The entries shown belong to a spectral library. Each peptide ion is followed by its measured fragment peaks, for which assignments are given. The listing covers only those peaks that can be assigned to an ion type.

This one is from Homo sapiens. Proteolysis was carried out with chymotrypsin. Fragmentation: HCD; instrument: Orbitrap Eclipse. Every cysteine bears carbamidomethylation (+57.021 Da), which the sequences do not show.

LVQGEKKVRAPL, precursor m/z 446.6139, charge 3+
[554.832, 999] = y(10)-NH3++
[554.336, 577] = y(10)-H2O++
[185.165, 516] = a(2)
[612.877, 480] = y(11)++
[683.458, 386] = y(6)
[563.342, 304] = y(10)++
[499.312, 219] = y(9)++
[997.615, 198] = y(9)
[811.553, 172] = y(7)
[229.155, 166] = y(2)
[456.294, 125] = y(4)
[406.280, 117] = y(7)++
[213.160, 81] = b(2)
[595.358, 65] = b(11)-NH3++
[228.135, 57] = int(VQ)
[940.595, 55] = y(8)
[315.130, 45] = int(QGE)
[297.120, 39] = int(QGE-H2O)
Assignment confidence: 99%

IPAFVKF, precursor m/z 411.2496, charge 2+
[120.081, 999] = Imm-F
[354.707, 918] = y(6)++
[166.086, 694] = y(1)
[446.275, 590] = int(AFVK)
[276.170, 576] = y(2)-H2O
[183.149, 435] = a(2)
[211.144, 403] = b(2)
[543.327, 364] = int(PAFVK)
[611.354, 301] = y(5)
[316.165, 281] = int(PAF)
[540.316, 225] = y(4)
[294.181, 210] = y(2)
[393.249, 198] = y(3)
[375.238, 142] = y(3)-H2O
Assignment confidence: 90%

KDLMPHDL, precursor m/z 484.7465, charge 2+
[481.242, 999] = y(4)
[384.188, 423] = y(3)
[840.397, 313] = y(7)
[227.102, 297] = b(2)-NH3
[132.102, 237] = y(1)
[226.118, 228] = b(2)-H2O
[410.690, 215] = b(7)-NH3++
[229.118, 215] = y(2)-H2O
[244.129, 212] = b(2)
[488.254, 194] = b(4)
Assignment confidence: 99%